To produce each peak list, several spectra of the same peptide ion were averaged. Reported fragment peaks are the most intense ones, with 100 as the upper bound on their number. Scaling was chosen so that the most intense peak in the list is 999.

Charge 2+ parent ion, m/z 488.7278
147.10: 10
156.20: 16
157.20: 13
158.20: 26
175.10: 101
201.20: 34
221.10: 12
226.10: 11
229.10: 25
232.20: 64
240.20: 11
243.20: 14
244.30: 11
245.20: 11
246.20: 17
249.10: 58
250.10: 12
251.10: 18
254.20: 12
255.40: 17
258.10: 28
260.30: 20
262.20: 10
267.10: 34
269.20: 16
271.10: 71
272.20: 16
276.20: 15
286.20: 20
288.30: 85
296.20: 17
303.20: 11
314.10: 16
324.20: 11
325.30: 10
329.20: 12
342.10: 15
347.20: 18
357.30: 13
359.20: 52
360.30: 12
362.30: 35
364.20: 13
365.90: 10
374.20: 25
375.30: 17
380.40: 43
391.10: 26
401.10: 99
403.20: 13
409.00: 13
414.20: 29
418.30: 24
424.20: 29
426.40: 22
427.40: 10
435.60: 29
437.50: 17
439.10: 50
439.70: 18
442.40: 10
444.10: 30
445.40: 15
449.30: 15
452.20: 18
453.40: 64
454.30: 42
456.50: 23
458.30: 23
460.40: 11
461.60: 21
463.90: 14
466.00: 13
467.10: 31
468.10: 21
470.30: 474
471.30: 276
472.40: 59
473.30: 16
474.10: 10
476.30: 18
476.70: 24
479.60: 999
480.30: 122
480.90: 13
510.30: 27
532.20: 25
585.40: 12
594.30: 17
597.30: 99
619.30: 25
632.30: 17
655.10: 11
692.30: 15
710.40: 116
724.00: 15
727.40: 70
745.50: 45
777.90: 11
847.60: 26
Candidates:
#1 EHLSYDGR (prob. 0.99)
Formula: C41H61N13O15
Monoisotopic mass: 975.4410 Da
Share of listed intensity explained: 39%
Bond coverage: 5 of 7
Organism: Schizosaccharomyces pombe
Order not fixed by the main ion series: E1-H2, Y5-D6
Assignments: y1-17 at 158.20 | y1 at 175.10 | y2 at 232.20 | b2-18 at 249.10 | b2 at 267.10 | b3-18 at 362.30 | b3 at 380.40 | p-18^2 at 479.60 | y4 at 510.30 | y5 at 597.30 | y6 at 710.40 | b6-18 at 727.40 | b6 at 745.50

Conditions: Source organism: Schizosaccharomyces pombe. Fragmentation: CID. Low-resolution MS/MS; allow 0.5 m/z on fragment masses.